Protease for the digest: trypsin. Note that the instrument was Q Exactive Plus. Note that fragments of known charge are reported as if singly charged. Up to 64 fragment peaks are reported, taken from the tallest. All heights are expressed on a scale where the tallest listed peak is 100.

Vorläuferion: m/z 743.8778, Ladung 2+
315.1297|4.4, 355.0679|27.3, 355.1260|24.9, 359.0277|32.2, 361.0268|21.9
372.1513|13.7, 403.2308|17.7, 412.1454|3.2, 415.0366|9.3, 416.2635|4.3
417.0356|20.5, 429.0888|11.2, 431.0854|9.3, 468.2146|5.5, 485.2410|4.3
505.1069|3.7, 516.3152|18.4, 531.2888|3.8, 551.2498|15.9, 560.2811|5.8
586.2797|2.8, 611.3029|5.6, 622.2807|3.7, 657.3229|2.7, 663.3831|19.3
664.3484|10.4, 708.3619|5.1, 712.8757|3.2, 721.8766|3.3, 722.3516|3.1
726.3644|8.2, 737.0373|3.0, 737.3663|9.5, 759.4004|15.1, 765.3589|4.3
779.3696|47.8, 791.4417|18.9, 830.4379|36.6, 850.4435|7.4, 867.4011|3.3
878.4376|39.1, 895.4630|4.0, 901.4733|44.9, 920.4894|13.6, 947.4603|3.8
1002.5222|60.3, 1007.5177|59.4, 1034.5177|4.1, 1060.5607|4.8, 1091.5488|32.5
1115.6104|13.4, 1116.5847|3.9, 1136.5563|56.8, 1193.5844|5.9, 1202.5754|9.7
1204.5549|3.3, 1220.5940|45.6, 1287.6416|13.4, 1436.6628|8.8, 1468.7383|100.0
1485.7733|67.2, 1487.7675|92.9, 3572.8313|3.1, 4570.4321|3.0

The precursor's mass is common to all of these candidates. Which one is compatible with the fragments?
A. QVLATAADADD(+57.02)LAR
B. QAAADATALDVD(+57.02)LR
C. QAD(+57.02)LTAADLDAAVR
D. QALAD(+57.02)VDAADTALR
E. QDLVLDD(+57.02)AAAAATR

C, i.e. QAD(+57.02)LTAADLDAAVR. b and y ions that find a matching peak: 1 for A, 1 for B, 12 for C, 1 for D and 0 for E.

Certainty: 0.85
Fragment assignments:
416.2635  y4
531.2888  y5
759.4004  y7
830.4379  y8
901.4733  y9
1002.5222  y10
1115.6104  y11
1287.6416  y12
372.1513  b3
485.2410  b4
586.2797  b5
657.3229  b6
355.1260  b3-NH3
468.2146  b4-NH3